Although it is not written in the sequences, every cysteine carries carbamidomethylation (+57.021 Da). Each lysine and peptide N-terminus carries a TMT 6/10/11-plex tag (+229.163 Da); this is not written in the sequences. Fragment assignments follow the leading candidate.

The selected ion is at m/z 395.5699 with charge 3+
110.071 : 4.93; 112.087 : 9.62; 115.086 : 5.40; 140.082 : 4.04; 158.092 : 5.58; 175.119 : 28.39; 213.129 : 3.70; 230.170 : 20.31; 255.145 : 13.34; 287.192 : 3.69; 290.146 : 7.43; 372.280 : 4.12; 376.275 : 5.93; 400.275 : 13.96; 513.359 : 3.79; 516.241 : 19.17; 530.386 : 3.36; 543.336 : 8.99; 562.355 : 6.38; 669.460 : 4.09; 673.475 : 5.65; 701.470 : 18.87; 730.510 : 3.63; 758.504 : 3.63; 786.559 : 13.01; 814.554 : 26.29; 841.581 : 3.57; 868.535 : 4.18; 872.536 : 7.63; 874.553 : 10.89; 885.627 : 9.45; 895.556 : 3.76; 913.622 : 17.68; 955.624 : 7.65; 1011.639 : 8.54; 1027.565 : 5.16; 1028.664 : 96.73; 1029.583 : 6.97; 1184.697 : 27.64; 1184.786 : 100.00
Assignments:
ion	m/z
y1	175.119
y2	290.146
y4	516.241
b1	287.192
b2	400.275
b3	513.359
b4	669.460
b6	895.556
y1-NH3	158.092
a2	372.280
precursor	1184.697
immonium R-NH3	112.087
intact tag	230.170
What it could be:
#1 GLLRPEDR | 0.99
Elemental formula: C48[13C]4H90N15[15N]O15 | Explained intensity: 27% | Measured neutral mass: 1183.688 Da | Residues whose order the peaks leave open: P5-E6

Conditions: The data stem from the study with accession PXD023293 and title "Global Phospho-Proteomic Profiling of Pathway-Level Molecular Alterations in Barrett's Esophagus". organism=Homo sapiens. The sample: material: esophageal biopsy; multiplexed: Barrett's esophagus, paired adjacent normal and non-Barrett's control biopsies. Enzymatic digestion was performed using trypsin. Acquisition instrument: Q Exactive HF-X. Charge deconvolution was applied to those fragments whose charge was readable.